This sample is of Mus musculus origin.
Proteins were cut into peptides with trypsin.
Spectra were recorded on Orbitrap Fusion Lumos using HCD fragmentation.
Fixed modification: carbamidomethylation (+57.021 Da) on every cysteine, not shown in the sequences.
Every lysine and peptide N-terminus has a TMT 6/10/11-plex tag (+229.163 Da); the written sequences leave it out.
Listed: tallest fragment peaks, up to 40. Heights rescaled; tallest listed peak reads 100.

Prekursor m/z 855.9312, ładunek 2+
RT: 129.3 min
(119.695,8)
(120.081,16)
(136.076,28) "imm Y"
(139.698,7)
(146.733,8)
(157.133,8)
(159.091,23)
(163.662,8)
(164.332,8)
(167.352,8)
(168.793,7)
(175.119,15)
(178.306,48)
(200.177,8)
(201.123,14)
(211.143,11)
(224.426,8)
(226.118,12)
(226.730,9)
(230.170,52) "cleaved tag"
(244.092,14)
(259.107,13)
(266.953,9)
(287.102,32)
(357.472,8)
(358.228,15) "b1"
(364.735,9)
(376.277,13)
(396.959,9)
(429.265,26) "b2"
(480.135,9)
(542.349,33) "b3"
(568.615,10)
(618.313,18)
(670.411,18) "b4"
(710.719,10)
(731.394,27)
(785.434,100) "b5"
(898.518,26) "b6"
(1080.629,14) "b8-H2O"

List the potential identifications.
QALQDLLSEYMGN (confidence 0.99)

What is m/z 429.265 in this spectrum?
mz=429.265; ion=b2; description=the first 2 residues (QA), charge 1+

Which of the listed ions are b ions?
b1, b2, b3, b4, b5 and b6.

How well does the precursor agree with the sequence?
Taking 855.9321 as the calculated m/z, the error equals -1.1 ppm.

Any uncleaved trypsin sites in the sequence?
Missed sites: 0.